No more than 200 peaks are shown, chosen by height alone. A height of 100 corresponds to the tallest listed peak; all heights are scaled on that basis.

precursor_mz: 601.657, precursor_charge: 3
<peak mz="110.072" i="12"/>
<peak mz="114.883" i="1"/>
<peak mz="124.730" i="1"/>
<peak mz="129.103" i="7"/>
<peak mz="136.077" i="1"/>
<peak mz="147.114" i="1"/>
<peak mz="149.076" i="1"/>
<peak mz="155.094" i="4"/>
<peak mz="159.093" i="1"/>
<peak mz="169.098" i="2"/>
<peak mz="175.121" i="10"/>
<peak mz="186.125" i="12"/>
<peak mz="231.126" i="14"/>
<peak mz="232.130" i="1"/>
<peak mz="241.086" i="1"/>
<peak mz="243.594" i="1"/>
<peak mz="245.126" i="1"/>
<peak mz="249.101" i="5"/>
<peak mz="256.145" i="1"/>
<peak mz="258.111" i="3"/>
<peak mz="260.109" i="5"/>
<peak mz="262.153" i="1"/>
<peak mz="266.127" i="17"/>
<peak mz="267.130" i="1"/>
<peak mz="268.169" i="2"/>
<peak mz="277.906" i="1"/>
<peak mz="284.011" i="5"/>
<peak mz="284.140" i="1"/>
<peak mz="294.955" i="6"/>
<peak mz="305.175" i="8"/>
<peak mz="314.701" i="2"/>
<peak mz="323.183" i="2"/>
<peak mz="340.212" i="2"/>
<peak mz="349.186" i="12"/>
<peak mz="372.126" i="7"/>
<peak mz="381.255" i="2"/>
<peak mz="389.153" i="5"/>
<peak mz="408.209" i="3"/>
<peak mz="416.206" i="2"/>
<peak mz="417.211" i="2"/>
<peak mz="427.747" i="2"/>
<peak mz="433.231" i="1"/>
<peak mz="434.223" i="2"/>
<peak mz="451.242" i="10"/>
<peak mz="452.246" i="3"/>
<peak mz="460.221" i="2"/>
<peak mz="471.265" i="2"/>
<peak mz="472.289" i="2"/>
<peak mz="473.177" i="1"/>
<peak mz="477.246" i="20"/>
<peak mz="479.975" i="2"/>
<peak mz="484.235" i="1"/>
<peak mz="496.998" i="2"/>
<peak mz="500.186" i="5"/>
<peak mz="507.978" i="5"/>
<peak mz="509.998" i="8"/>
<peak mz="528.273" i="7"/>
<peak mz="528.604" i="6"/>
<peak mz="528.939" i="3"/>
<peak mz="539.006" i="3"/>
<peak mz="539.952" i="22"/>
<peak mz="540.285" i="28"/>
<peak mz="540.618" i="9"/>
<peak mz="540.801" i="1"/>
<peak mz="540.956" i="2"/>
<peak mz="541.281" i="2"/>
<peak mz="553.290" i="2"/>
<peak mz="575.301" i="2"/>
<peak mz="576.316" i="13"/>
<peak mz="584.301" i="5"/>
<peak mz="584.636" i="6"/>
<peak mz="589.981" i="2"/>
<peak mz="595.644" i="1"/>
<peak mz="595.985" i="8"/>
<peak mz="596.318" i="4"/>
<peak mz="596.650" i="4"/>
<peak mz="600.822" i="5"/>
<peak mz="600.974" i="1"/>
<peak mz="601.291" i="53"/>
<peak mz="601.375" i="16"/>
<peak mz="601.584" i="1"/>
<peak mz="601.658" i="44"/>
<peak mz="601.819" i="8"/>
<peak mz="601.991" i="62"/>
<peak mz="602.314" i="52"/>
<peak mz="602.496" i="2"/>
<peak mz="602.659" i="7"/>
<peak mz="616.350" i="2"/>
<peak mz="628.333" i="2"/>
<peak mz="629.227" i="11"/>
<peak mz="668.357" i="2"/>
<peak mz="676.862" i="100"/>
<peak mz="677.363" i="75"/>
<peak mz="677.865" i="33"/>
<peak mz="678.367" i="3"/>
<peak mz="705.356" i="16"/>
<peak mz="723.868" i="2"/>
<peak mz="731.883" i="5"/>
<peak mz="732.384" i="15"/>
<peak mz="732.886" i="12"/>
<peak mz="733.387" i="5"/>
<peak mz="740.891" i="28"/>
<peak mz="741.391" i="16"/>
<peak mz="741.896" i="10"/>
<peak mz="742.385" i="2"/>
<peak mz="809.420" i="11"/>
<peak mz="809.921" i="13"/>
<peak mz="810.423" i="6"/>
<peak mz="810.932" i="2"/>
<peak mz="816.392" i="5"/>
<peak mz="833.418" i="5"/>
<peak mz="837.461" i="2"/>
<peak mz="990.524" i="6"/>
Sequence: GKHQPWQSPERPLSR
Certainty: almost certain
Other contenders: none
Formula: C79H123N27O22
Intensity explained: 62%
Backbone bonds with an ion: 10 of 14
From protein: Zinc phosphodiesterase ELAC protein 2 (ELAC2, Q9BQ52)
Protein positions: 192-206
Observed mass: 1801.949 Da
Fragment assignments:
ion	m/z
y1	175.121
y2	262.153
y4	472.289
y5 2+	314.701
y7 2+	427.747
y8 2+	471.265
y10 2+	628.333
y11 2+	676.862
y12 2+	740.891
y13 2+	809.420
y13 3+	539.952
b2	186.125
b3	323.183
b4	451.242
y2-NH3	245.126
y7-NH3	837.461
y11-NH3 2+	668.357
y12-H2O 2+	731.883
y12-NH3 2+	732.384
b2-NH3	169.098
b3-H2O	305.175
b4-H2O	433.231
b4-NH3	434.223
p-H2O 3+	595.644
p-NH3 3+	595.985
p 3+	601.658
int PW-CO	256.145
int HQ	266.127
int PW	284.140
immonium H	110.072
immonium W	159.093
int HQ isotope	267.130
b4 isotope	452.246
y13 3+ isotope	540.285
y13 3+ 2nd isotope	540.618
y13 3+ 3rd isotope	540.956
p-NH3 3+ isotope	596.318
p-NH3 3+ 2nd isotope	596.650
p 3+ isotope	601.991
y11 2+ isotope	677.363
y11 2+ 2nd isotope	677.865
y11 2+ 3rd isotope	678.367
y12-NH3 2+ isotope	732.886
y12-NH3 2+ 2nd isotope	733.387
y12 2+ isotope	741.391
y12 2+ 2nd isotope	741.896
y13 2+ isotope	809.921
y13 2+ 2nd isotope	810.423
y13 2+ 3rd isotope	810.932

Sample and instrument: The sample was prepared from Homo sapiens. The digestion used trypsin. The experiment used HCD for fragmentation.